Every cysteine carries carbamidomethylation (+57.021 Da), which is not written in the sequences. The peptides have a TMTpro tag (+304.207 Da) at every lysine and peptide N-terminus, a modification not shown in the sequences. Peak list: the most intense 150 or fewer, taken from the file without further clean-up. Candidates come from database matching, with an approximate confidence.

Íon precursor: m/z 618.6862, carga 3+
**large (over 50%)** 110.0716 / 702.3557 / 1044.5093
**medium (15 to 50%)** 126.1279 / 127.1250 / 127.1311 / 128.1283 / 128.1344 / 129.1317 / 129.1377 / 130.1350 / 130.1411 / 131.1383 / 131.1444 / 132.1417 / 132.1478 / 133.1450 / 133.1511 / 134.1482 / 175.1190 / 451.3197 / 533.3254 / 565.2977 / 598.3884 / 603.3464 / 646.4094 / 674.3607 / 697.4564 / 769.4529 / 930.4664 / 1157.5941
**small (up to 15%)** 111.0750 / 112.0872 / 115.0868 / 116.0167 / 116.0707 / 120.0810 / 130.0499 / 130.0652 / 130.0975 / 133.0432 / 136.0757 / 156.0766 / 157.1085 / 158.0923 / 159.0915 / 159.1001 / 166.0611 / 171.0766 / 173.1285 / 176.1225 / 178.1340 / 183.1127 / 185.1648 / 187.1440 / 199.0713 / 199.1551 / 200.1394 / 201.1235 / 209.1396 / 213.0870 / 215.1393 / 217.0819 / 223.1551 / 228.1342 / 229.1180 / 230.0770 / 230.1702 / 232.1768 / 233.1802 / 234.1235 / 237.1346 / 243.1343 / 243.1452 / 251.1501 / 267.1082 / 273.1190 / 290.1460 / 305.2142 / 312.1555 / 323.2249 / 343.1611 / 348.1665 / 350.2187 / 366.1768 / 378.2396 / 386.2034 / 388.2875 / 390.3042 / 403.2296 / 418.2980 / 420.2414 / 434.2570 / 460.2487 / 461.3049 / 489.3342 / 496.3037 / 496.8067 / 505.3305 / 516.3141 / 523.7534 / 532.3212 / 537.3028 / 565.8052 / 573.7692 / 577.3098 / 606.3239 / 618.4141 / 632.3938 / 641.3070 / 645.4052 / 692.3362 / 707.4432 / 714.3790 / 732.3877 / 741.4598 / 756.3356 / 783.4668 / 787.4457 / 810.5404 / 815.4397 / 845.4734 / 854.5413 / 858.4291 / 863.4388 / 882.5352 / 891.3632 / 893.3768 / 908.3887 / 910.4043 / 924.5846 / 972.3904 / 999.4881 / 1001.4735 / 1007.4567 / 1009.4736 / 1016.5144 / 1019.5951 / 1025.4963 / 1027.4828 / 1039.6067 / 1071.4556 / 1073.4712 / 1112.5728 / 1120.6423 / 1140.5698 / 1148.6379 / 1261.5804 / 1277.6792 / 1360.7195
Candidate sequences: {"EMHIDNLVFK": "almost certain, 99%"}
Modifications: only the fixed ones
Formula: C72[13C]14H138N16[15N]4O22S
Calculated monoisotopic mass: 1853.0366 Da
Precursor mass error: +0.1 ppm
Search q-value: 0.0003
From protein: Cullin-9 (LOC103064951, A0A9F5J6G6)
Residues: 1867-1876
Organism: Python bivittatus
Peak identities: 110.0716 immonium H, 111.0750 immonium H 13C, 120.0810 immonium F, 126.1279 reporter ion, 127.1250 reporter ion, 127.1311 reporter ion, 128.1283 reporter ion, 128.1344 reporter ion, 129.1317 reporter ion, 129.1377 reporter ion, 130.1350 reporter ion, 130.1411 reporter ion, 131.1383 reporter ion, 131.1444 reporter ion, 132.1417 reporter ion, 132.1478 reporter ion, 133.1450 reporter ion, 133.1511 reporter ion, 134.1482 reporter ion, 200.1394 int. NL-CO, 201.1235 int. ID-CO, 223.1551 int. HI-CO, 228.1342 int. NL, 229.1180 int. ID, 230.0770 int. DN, 251.1501 int. HI, 305.2142 tag ion, 343.1611 int. IDN, 366.1768 int. HID, 434.2570 b1, 451.3197 y1, 537.3028 a2, 565.2977 b2, 598.3884 y2, 674.3607 a3, 697.4564 y3, 702.3557 b3, 787.4457 a4, 810.5404 y4, 815.4397 b4, 924.5846 y5, 930.4664 b5, 1016.5144 a6, 1027.4828 b6-NH3, 1039.6067 y6, 1044.5093 b6, 1140.5698 b7-NH3, 1157.5941 b7

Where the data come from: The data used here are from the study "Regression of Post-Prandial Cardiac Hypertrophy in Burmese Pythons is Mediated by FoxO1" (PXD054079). The biological source of the sample is Python bivittatus. The sample: material: heart ventricle tissue; mixed: pooled feeding timepoints (TMT multiplex). The enzyme used for digestion was trypsin. These spectra were measured on Q Exactive HF-X. Multiply charged fragments may be listed at their singly charged m/z, since the data were charge-deconvoluted.